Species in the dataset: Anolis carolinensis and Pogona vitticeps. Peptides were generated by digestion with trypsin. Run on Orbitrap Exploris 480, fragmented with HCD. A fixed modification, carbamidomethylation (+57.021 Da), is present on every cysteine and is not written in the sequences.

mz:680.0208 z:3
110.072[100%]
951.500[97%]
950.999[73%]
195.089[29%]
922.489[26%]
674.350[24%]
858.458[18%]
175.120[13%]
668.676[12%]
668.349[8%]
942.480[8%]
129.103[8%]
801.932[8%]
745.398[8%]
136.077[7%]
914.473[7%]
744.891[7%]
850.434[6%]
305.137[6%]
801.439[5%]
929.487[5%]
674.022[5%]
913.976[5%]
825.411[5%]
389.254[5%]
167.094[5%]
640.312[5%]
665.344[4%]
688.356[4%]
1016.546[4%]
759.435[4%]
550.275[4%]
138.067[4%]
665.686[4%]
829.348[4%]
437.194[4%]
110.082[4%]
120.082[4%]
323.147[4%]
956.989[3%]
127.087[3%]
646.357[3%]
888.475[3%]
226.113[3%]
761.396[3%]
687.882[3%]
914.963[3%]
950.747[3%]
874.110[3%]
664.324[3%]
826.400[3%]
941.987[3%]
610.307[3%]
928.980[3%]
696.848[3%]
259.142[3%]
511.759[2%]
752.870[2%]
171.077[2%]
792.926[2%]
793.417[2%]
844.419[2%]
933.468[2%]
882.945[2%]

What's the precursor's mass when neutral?
2037.041 Da, i.e. (m/z − 1.00728) × 3.

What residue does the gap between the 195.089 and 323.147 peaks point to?
Subtraction gives 128.058, which matches the residue mass of glutamine (Q) (128.059).

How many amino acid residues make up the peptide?
17 amino acid residues.

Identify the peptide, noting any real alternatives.
HGQNLNTTRQEIQELTR [99%]

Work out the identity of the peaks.
110.07 imm(H), 167.09 a(2), 175.12 y(1), 195.09 b(2), 259.14 y(2)-NH3, 305.14 b(3)-H2O, 323.15 b(3), 389.25 y(3), 437.19 b(4), 511.76 b(9)²⁺, 550.28 b(5), 640.31 b(11)²⁺, 646.36 y(5), 664.32 b(6), 674.02 p-H2O³⁺, 674.35 p-NH3³⁺, 687.88 y(11)²⁺, 696.85 b(12)²⁺, 744.89 y(12)²⁺, 745.40 y(12)²⁺ isotope, 759.44 y(6), 792.93 y(13)-NH3²⁺, 801.44 y(13)²⁺, 825.41 b(14)²⁺, 858.46 y(14)²⁺, 888.48 y(7), 913.98 y(15)-NH3²⁺, 914.47 y(15)-NH3²⁺ isotope, 922.49 y(15)²⁺, 941.99 y(16)-H2O²⁺, 942.48 y(16)-NH3²⁺, 951.00 y(16)²⁺, 951.50 y(16)²⁺ isotope, 1016.55 y(8)